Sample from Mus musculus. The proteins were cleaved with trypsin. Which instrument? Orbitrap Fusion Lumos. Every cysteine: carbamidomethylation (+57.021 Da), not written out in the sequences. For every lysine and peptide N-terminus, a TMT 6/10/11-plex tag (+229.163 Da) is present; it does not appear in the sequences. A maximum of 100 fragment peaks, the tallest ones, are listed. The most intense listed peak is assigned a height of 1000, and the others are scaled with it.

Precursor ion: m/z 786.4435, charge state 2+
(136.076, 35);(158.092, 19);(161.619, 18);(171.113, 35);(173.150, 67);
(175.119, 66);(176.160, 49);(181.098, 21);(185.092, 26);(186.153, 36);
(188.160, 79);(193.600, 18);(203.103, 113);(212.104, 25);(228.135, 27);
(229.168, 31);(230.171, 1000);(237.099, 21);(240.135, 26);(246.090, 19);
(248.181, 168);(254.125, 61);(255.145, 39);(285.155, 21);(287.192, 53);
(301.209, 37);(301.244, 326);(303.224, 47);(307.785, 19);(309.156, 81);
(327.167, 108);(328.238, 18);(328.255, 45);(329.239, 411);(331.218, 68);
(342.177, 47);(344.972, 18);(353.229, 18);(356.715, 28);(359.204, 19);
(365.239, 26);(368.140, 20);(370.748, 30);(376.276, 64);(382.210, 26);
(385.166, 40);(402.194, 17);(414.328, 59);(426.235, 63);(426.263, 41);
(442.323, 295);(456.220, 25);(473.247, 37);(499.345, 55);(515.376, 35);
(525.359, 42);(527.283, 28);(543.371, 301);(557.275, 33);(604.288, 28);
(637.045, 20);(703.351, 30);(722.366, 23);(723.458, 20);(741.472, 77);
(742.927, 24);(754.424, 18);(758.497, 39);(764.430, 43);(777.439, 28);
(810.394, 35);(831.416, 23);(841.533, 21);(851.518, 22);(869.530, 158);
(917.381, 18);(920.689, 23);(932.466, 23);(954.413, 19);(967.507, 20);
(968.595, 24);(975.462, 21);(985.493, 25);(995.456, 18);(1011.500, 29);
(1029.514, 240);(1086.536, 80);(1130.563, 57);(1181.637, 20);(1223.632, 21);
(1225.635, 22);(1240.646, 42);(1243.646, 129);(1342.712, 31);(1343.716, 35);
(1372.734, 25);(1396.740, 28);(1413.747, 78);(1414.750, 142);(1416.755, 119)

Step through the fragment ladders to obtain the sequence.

Precursor m/z 786.4435, charge 2+, neutral mass 1570.872 Da.

y ions in order from the C-terminus, measured from water plus a proton (19.018):
y2 203.103: +184.085 = a gap that may be P + S (this step gives no order)
y3 359.204: +156.101 = R
y4 473.247: +114.043 = N
y5 604.288: +131.041 = M
y6 703.351: +99.063 = V
y7 831.416: +128.065 = Q
y8 932.466: +101.050 = T
y9 1029.514: +97.048 = P
y10 1130.563: +101.049 = T
y11 1243.646: +113.083 = L/I
From the last y ion up to MH+: 328.23 = V with the terminal +229.16

The b series goes from the N-terminus, and its starting value is a proton (1.007):
b1 329.239: +328.232 = V with the terminal +229.16
b2 442.323: +113.084 = L/I
b3 543.371: +101.048 = T
b5 741.472: +198.101 = a gap that may be P + T (this step gives no order)
b6 869.530: +128.058 = Q
b7 968.595: +99.065 = V

Combined: VLTPTQVMNR<184.085>. These steps give only the mass of each gap. L stands for leucine or isoleucine, which have the same mass.

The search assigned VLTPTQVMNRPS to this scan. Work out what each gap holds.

184.085 = PS (calculated 184.085)
The peptide's calculated mass is 1570.870 Da.

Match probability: 99%
Explained peaks:
203.103 y2
359.204 y3
473.247 y4
604.288 y5
703.351 y6
831.416 y7
932.466 y8
1029.514 y9
1130.563 y10
1243.646 y11
329.239 b1
442.323 b2
543.371 b3
741.472 b5
869.530 b6
968.595 b7
185.092 y2-H2O
342.177 y3-NH3
456.220 y4-NH3
1011.500 y9-H2O
557.275 y10-NH3++
1225.635 y11-H2O
525.359 b3-H2O
723.458 b5-H2O
851.518 b6-H2O
301.244 a1
414.328 a2
515.376 a3
841.533 a6
777.439 precursor-H2O++
228.135 int(QV)
246.090 int(MN)
309.156 int(PTQ-H2O)
327.167 int(PTQ)
402.194 int(MNR)
426.235 int(PTQV)
230.171 tag ion